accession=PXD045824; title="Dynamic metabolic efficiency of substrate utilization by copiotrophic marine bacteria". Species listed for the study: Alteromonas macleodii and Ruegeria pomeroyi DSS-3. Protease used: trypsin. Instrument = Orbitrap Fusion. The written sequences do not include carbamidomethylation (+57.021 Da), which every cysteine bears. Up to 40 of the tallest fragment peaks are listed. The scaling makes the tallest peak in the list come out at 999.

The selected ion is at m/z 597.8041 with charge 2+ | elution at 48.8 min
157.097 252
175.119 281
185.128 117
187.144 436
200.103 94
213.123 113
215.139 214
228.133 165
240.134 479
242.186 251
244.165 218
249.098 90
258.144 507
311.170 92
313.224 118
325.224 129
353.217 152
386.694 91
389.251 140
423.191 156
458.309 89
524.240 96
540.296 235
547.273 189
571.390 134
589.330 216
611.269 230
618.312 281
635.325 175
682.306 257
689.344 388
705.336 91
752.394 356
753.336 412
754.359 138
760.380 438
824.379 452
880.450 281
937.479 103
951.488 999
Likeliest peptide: GVTLAAASTM(+15.99)EK
Conf.: secure
Other possibilities: none in contention
PTMs: oxidation on M10
Calculated monoisotopic mass: 1193.5962 Da
Error: -2.1 ppm
Explained intensity: 44%
Bonds covered: 8 of 11
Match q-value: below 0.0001
Protein: Large ribosomal subunit protein uL18 (rplR, Q5LW42)
Species: Ruegeria pomeroyi
Measured neutral mass: 1193.594 Da
Order not shown by the fragments: G1-V2, M10-K12
Peak assignments: 157.10 [b2], 240.13 [b3-H2O], 258.14 [b3], 353.22 [b4-H2O], 423.19 [y3], 524.24 [y4], 547.27 [y5-CH4SO], 611.27 [y5], 618.31 [y6-CH4SO], 682.31 [y6], 689.34 [y7-CH4SO], 753.34 [y7], 760.38 [y8-CH4SO], 824.38 [y8]
Likely interfering peptide: LKAQYAETIR (2+, m/z 596.84): 175.12 [y1], 242.19 [b2], 313.22 [b3], 389.25 [y3], 589.33 [y5], 752.39 [y6], 880.45 [y7], 951.49 [y8]